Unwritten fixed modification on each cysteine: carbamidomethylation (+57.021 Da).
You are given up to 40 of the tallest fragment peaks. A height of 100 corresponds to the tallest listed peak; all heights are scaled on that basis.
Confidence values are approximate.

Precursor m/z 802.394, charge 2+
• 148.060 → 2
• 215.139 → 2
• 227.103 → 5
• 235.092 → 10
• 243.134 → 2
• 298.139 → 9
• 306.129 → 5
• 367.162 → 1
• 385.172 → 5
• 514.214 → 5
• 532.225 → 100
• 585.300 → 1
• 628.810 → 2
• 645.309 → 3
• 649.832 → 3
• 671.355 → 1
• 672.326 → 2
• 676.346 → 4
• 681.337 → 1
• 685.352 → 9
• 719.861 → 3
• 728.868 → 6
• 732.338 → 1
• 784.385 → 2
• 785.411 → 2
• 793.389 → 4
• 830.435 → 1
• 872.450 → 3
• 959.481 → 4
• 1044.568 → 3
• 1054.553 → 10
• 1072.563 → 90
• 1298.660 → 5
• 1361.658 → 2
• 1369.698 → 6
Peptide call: EISGERLSSIPEASE
How sure: very strong
PTMs: none | Calculated monoisotopic mass: 1602.7737 Da | Backbone bonds with an ion: 9 of 14 | Order not shown by the fragments: E1-I2, S3-R6, P11-E12
Explained peaks: 148.060 [y(1)], 235.092 [y(2)], 306.129 [y(3)], 532.225 [y(5)], 645.309 [y(6)], 732.338 [y(7)], 1361.658 [y(13)], 681.337 [y(13)(2+)], 243.134 [b(2)], 672.326 [b(6)], 785.411 [b(7)], 872.450 [b(8)], 959.481 [b(9)], 1072.563 [b(10)], 1298.660 [b(12)], 649.832 [b(12)(2+)], 1369.698 [b(13)], 685.352 [b(13)(2+)], 728.868 [b(14)(2+)], 514.214 [y(5)-18], 628.810 [y(12)-18(2+)], 1054.553 [b(10)-18], 676.346 [b(13)-18(2+)], 719.861 [b(14)-18(2+)], 215.139 [a(2)], 1044.568 [a(10)], 793.389 [parent-18(2+)], 227.103 [internal PE], 298.139 [internal PEA], 385.172 [internal PEAS]

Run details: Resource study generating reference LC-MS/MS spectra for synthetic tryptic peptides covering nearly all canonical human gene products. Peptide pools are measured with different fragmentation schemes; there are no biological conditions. Fragmentation by HCD. Sample: chemically synthesised peptides.